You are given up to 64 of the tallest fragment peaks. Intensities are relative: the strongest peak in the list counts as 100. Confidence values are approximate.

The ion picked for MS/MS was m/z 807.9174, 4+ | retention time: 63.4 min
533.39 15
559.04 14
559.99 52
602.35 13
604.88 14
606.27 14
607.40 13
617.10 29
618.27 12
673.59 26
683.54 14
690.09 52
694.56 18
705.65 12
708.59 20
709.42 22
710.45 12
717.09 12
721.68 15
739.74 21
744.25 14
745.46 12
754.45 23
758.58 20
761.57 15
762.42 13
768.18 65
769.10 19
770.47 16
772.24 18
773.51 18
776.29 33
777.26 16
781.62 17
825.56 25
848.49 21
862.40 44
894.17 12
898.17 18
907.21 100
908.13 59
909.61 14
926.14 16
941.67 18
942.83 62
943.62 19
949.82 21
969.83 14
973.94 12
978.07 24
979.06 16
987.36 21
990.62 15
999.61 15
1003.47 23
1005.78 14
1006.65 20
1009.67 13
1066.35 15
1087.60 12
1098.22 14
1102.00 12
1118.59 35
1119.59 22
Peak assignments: 1118.59 is y(12) | 559.99 is y(12)^2 | 690.09 is y(14)^2 +FL | 768.18 is y(16)^2 +GV | 825.56 is y(17)^2 +D | 942.83 is y(19)^2 +AY | 978.07 is y(20)^2 +A | 744.25 is b(7) | 987.36 is b(9) +KD | 602.35 is b(11)^2 +ES | 926.14 is b(18)^2 | 907.21 is y(9) or y(18)^2 | 1119.59 is y(12) M+1
Assignment: ITTDSLLKDESAAAYDGVFLPGGLPGADHLGK (near certain, 99%)
Mods: none; Error: +1.7 ppm; Matched intensity: 35%; Backbone bonds with an ion: 9 of 31; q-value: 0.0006; From protein: DJ-1/PfpI domain-containing protein (TCDM_01533, V5DQT9); Order taken from the database: I1-L7, K8-D9, E10-S11, A14-Y15, G17-V18, F19-L20, P21-K32

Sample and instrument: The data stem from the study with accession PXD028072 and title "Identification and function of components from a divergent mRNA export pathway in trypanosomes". Derived from Trypanosoma cruzi Dm28c. Experimental condition: strain: Dm28c; treatment: pull-down bait TcSub2. Protein digestion was performed with trypsin. Analysis was carried out on LTQ Orbitrap XL ETD. Low-resolution MS/MS; allow 0.5 m/z on fragment masses.